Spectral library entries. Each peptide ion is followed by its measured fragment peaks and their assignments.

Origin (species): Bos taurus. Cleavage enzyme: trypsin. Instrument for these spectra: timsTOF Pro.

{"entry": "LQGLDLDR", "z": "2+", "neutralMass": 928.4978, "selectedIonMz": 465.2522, "peak_list": [[234.8071,11],[242.1525,11,"b2"],[249.1571,10],[280.1266,10],[285.1533,11],[294.9657,6],[303.1151,12],[336.8116,14],[369.8004,6],[383.7976,14],[391.1733,18],[403.2276,17,"y3"],[425.0057,4],[455.2285,9],[470.2709,5],[471.2680,27],[472.2482,6],[489.2780,14],[505.2108,14],[518.2623,11,"y4"],[520.2520,11],[591.2174,7],[631.3320,28,"y5"],[643.3119,14],[651.3405,95],[671.3248,6,"y6-NH3"],[688.3582,100,"y6"],[689.3431,9],[689.5493,6],[714.4633,7],[765.4223,5],[816.4126,9,"y7"],[818.4196,13]]}
Estimated confidence: 99%

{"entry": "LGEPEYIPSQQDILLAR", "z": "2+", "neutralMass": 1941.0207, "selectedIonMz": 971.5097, "peak_list": [[293.1077,2],[387.2387,2],[390.1633,13,"internal PEY"],[475.2556,6],[481.2765,2],[502.2502,3],[503.2439,20,"internal PEYI"],[526.2429,10,"b5"],[528.2667,2],[548.2424,3],[560.7820,2],[564.2869,3],[570.8207,4,"y10^2"],[576.2208,3],[576.2933,3],[577.2351,4],[578.3049,5],[581.1874,2],[585.4022,5,"y5"],[588.2980,4],[616.3253,6],[645.3608,2],[653.2801,2],[661.3110,8,"a6"],[672.3039,3],[673.3607,2],[689.3080,35,"b6"],[690.3577,2],[700.4265,3,"y6"],[713.3880,3],[719.3408,2],[722.3664,16],[774.3969,13,"a7"],[774.4119,4],[782.3967,4],[784.3777,8,"b7-H2O"],[802.3917,79,"b7"],[815.4592,2],[816.3542,2],[821.9357,29,"y14^2"],[827.3707,2],[828.4907,3,"y7"],[835.8801,2],[852.4387,2],[878.4254,4],[881.4609,2],[886.9010,2],[887.4702,4],[900.4441,3],[918.9501,2],[950.4251,2],[963.9457,5],[965.4975,2],[974.4311,2],[1000.1505,2],[1043.5913,6,"y9"],[1128.5610,2],[1140.6289,96,"y10"],[1141.6912,3],[1253.7153,11,"y11"],[1642.8641,54,"y14"],[1924.9979,8],[1942.0154,100,"p"],[1942.8973,21]]}
Estimated confidence: 99%

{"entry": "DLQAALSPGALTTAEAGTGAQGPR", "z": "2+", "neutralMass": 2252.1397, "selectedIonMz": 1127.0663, "peak_list": [[329.1868,9,"y3"],[351.1287,4],[386.1579,4],[428.2079,16,"b4"],[440.2076,6],[473.2521,4],[497.3001,3],[499.2424,12],[499.2554,8,"b5"],[541.2930,4,"internal PGALTT"],[542.2982,4],[567.2977,3],[584.3339,3,"a6"],[585.3046,11,"y6"],[586.2791,3],[595.2949,4,"b6-NH3"],[612.3318,48,"b6"],[629.3403,4],[681.3521,4,"b7-H2O"],[689.3768,11],[699.3610,49,"b7"],[743.3716,13,"y8"],[743.3912,4],[777.8986,3,"y17^2"],[802.3661,4],[812.3613,3],[814.4052,9,"y9"],[849.5106,5],[853.4413,9,"b9"],[869.4266,3,"y19-NH3^2"],[879.4293,4],[884.4568,3],[897.4033,5],[924.4730,9,"b10"],[924.5189,3],[936.5156,4],[939.4044,4],[942.4922,4],[943.4481,10,"y10"],[944.4023,4],[948.9926,7,"y21^2"],[970.4909,4],[1010.4774,4],[1014.4977,3,"y11"],[1045.6267,4],[1054.9607,4],[1094.5597,4],[1109.0562,3],[1109.6001,3],[1110.0657,3],[1115.5295,4,"y12"],[1118.0436,16],[1118.0786,8,"p-H2O^2"],[1120.5208,7],[1138.5522,3],[1216.6033,4,"y13"],[1310.6870,6,"b14"],[1330.6755,6],[1554.7662,18,"y17"],[1641.8121,16,"y18"],[1641.8264,9],[2236.0789,43],[2252.0293,19],[2253.1252,100,"p"]]}
Estimated confidence: 99%

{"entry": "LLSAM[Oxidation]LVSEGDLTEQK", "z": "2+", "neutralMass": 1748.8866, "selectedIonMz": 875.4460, "peak_list": [[275.1707,1,"y2"],[360.1552,1],[373.1375,1],[407.2655,2],[419.1862,2],[420.1843,2],[490.2689,3],[505.2618,3,"y4"],[508.3027,1],[514.2629,3,"b5-H2O"],[518.2593,3],[532.2710,3,"b5"],[538.2137,3],[607.3685,2],[610.2905,1],[618.3343,2,"y5"],[631.3406,3],[645.3412,1],[645.3615,3,"b6"],[662.4097,1],[671.2998,2],[691.3690,2],[694.4108,4],[712.3389,2],[714.3676,1],[740.5637,2],[744.4294,4,"b7"],[746.4180,2],[766.3484,2],[776.3467,2],[779.9096,2],[790.3860,3,"y7"],[791.4077,2],[809.3906,1],[828.4323,2],[865.8864,1],[867.8771,1],[871.4282,2],[877.9714,100],[919.4257,1,"y8"],[920.4271,4],[986.5136,8],[989.4386,2,"y9-NH3"],[1006.4602,22,"y9"],[1038.3883,3],[1061.5330,5],[1105.5208,4,"y10"],[1115.5425,4],[1121.5425,2],[1148.5651,7],[1214.6147,3],[1218.6222,6,"y11"],[1445.7264,16],[1445.7439,2],[1459.7097,2,"y14-CH4SO"],[1483.6803,2],[1547.7200,7],[1639.8046,2],[1686.9026,2],[1690.9375,13],[1731.8467,7],[1736.9167,4],[1749.8892,20,"p"],[2637.5381,2]]}
Estimated confidence: 99%

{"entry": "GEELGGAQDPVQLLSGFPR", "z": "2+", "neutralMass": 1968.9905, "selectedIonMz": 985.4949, "peak_list": [[254.1493,1],[272.1710,2,"y2"],[316.1125,2,"b3"],[374.2104,2],[412.1577,2],[419.2314,3,"y3"],[422.1971,1],[424.3035,1],[429.1663,1],[429.1928,4,"b4"],[467.2228,2],[476.2622,1,"y4"],[477.2593,2],[483.2491,1],[516.2694,1],[543.2640,1],[557.2473,1],[558.3192,1],[563.2906,9,"y5"],[579.2454,3],[586.2774,2,"a7"],[587.6907,1],[596.2648,4,"b7-H2O"],[614.2726,3,"b7"],[653.3524,1],[671.3573,2],[676.3711,8,"y6"],[726.2903,1],[742.3268,6,"b8"],[742.8981,1,"y14^2"],[744.3312,1],[771.2684,1],[771.4036,1,"y15^2"],[771.9026,3],[789.4558,6,"y7"],[804.5740,1],[819.4262,1,"y16-NH3^2"],[826.5116,1],[836.9016,4],[857.3511,16,"b9"],[860.8952,1],[862.4285,2],[862.9266,2],[867.4266,1],[884.9565,1],[886.4755,1],[886.9431,2],[892.9584,2],[917.5118,4,"y8"],[919.4977,1],[939.4718,1],[956.3942,1],[970.9410,1],[976.9858,5,"p-NH3^2"],[977.4591,2],[979.5183,1],[1017.5842,1],[1053.4795,3,"b11"],[1113.6301,20,"y10"],[1228.6561,7,"y11"],[1253.0314,2],[1356.7177,3,"y12"],[1654.8766,9,"y16"],[1969.9843,100,"p"]]}
Estimated confidence: 99%